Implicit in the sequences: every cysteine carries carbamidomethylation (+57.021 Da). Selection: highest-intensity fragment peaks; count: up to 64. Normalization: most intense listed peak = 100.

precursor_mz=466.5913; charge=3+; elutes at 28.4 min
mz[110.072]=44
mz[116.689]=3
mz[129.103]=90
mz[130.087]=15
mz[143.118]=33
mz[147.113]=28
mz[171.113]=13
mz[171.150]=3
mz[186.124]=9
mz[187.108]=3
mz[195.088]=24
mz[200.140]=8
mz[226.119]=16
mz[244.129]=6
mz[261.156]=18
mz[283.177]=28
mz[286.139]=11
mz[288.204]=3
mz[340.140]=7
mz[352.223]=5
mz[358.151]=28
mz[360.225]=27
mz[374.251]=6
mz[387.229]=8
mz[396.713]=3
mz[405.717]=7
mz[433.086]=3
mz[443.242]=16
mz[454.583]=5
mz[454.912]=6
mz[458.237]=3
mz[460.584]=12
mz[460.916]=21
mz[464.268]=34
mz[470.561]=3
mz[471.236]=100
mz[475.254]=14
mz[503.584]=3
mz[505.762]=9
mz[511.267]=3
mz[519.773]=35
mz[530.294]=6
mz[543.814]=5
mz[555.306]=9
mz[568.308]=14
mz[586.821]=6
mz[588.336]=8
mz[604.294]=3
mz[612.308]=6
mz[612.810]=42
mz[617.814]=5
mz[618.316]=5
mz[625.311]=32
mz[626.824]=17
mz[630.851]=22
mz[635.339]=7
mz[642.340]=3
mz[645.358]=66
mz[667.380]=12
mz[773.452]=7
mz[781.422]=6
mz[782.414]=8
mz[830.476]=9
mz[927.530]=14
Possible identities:
1. HGYIPGKNRDLK (prob. 90%)
PTMs: none
Chemical formula: C62H100N20O17
Precursor error: -3.9 ppm
Bond coverage: 8 of 11
Protein: Coronin-1C (CORO1C, Q9ULV4)
Protein's organism: Homo sapiens
Order taken from the database: N8-L11
Peaks accounted for:
| m/z | ion |
|---|---|
| 110.072 | imm(H) |
| 129.103 | y1-H2O |
| 130.087 | y1-NH3 |
| 147.113 | y1 |
| 186.124 | internal GK |
| 195.088 | b2 |
| 283.177 | internal PGK |
| 340.140 | b3-H2O |
| 358.151 | b3 |
| 387.229 | y6²⁺ |
| 460.584 | p-H2O³⁺ |
| 460.916 | p-NH3³⁺ |
| 464.268 | y8²⁺ |
| 471.236 | b4 |
| 617.814 | b11-NH3²⁺ |
| 618.316 | b11-NH3²⁺ 13C |
| 625.311 | b6 |
| 630.851 | y11²⁺ |
| 645.358 | y5 |
| 773.452 | y6 |
| 830.476 | y7 |
| 927.530 | y8 |

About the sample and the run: The sample was sourced from Homo sapiens. Enzymatic digestion was performed using trypsin. Fragmented using HCD.